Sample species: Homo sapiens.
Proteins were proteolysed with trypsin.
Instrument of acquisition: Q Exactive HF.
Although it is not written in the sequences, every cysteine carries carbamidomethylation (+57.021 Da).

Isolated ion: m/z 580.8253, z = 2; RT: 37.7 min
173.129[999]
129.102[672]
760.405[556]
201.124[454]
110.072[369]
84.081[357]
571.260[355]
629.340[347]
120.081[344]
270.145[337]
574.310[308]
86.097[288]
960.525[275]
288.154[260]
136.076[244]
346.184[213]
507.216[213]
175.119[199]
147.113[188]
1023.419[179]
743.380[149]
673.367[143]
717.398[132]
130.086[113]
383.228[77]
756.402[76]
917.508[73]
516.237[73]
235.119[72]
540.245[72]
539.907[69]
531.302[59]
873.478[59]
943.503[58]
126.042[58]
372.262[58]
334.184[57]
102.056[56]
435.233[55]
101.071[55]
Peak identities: 173.129 is a2 | 760.405 is y8 | 201.124 is b2 | 270.145 is b3-H2O | 574.310 is y6 | 86.097 is immonium L/I | 960.525 is y10 | 288.154 is b3 | 346.184 is y4 | 175.119 is y1 | 743.380 is y8-NH3 | 673.367 is y7 | 383.228 is b4-H2O | 873.478 is y9 | 943.503 is y10-NH3
Suggested sequence: SISISVAR(+0.98)GGGR [0.90]
PTMs: citrullination on R8
Elemental formula: C47H85N17O17
Theoretical neutral mass: 1159.6309 Da
Error: +4.4 ppm
Intensity explained: 50%
Bonds covered: 7 of 11
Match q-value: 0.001
Protein: Keratin, type II cytoskeletal 1 (KRT1, P04264)
Protein positions: 75-86
Protein's organism: Homo sapiens